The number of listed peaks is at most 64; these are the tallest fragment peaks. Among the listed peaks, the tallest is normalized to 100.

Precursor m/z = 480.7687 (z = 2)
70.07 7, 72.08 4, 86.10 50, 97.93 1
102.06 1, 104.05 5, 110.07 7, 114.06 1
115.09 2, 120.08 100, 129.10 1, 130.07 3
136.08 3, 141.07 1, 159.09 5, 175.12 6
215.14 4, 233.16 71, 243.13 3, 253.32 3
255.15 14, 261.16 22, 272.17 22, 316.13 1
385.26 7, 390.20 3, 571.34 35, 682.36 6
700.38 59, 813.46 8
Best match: FLEWLPR
Posterior probability: 99%
Elemental formula: C48H69N11O10
Backbone bonds with an ion: 6 of 6
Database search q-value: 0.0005
Observed mass: 959.523 Da
Order taken from the database: none
Peak annotations: imm F (120.08); a2 (233.16); y5 (700.38); imm L/I (86.10); y4 (571.34); y2 (272.17); b2 (261.16); y2-17 (255.15); y6 (813.46); y3 (385.26); imm P (70.07); y1 (175.12); y5-18 (682.36); imm W (159.09); LE-28 internal (215.14); LE internal (243.13); b3 (390.20); imm E (102.06); EW internal (316.13)

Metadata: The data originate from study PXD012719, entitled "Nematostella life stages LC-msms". The sample was prepared from Nematostella vectensis. The protease used was trypsin. Tandem mass spectra were obtained on Q Exactive. Processing: isotope clusters collapsed and converted to charge 1; other peaks left as measured.